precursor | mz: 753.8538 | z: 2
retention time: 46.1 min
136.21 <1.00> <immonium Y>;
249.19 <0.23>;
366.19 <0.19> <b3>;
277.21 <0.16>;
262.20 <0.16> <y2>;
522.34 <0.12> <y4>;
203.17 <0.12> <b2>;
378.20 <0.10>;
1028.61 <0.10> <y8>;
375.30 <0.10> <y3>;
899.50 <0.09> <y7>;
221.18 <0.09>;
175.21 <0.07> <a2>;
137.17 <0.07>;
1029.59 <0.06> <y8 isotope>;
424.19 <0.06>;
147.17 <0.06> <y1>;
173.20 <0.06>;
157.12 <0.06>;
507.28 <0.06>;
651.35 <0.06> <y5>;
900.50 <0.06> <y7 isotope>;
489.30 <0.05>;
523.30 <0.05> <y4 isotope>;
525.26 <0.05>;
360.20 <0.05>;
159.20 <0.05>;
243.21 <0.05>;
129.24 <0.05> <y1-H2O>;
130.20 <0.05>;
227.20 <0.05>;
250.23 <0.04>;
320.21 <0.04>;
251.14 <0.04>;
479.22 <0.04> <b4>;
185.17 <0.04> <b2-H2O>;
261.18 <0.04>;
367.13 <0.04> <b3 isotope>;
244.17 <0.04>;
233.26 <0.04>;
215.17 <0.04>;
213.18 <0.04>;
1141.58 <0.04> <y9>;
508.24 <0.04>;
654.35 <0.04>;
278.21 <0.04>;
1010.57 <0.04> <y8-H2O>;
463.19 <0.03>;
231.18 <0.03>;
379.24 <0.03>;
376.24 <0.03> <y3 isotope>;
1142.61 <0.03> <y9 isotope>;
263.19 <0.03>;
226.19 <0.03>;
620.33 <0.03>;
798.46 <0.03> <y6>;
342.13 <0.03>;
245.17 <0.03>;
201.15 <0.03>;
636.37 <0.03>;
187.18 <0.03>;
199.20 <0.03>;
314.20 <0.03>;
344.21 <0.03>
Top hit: SDYLETFEFIDK
Match probability: 0.99
Elemental formula: C70H99N13O24
Calculated mass: 1505.6926 Da
Intensity explained: 55%
Cleavages seen: 10 of 11
Taxon: Apis mellifera

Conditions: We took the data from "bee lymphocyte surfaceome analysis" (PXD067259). The sample analysed here came from Apis mellifera. Sample conditions: material: hemocytes; extract: cell-surface tryptic shaving peptides. Digestion was done with trypsin. Instrument used: Orbitrap Exploris 240. Fragmentation used: HCD. Expect fragment mass errors of up to 0.5 m/z.